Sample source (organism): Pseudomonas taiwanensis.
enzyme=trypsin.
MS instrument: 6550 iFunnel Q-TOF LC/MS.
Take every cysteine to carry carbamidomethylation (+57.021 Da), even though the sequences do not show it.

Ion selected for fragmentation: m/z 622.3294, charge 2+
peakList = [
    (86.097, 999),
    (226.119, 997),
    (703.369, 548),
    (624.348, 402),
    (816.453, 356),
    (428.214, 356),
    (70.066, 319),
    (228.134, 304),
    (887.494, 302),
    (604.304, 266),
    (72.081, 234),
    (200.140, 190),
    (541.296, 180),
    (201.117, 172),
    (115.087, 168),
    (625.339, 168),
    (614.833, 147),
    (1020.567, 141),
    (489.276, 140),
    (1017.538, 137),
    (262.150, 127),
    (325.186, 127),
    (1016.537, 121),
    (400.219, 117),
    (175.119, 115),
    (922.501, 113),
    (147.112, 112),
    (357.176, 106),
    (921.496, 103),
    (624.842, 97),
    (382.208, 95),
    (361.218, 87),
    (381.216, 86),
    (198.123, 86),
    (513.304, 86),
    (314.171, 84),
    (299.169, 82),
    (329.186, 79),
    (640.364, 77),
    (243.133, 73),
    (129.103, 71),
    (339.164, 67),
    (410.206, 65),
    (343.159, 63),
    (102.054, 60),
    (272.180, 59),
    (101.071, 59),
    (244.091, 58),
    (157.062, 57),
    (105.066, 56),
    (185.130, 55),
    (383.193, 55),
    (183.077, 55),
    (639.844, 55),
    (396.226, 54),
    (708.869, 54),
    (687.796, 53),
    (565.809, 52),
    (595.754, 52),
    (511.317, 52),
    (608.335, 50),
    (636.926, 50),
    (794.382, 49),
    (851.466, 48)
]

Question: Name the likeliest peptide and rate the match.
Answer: GGIEAIVDQVSR, probability 0.99

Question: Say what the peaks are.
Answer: 72.081 -> immonium V, 86.097 -> immonium L/I, 101.071 -> immonium Q, 102.054 -> immonium E, 175.119 -> y1, 185.130 -> int(AI), 200.140 -> a3, 228.134 -> b3, 243.133 -> int(IE), 244.091 -> int(DQ), 262.150 -> y2, 314.171 -> int(IEA), 339.164 -> b4-H2O, 343.159 -> int(VDQ), 357.176 -> b4, 361.218 -> y3, 400.219 -> y7-NH3++, 410.206 -> b5-H2O, 428.214 -> b5, 489.276 -> y4, 513.304 -> a6, 541.296 -> b6, 604.304 -> y5, 640.364 -> b7, 703.369 -> y6, 816.453 -> y7, 887.494 -> y8, 1016.537 -> y9, 1017.538 -> y9 isotope

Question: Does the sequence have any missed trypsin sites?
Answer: None present.

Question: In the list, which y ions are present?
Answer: y1, y2, y3, y4, y5, y6, y7, y8 and y9.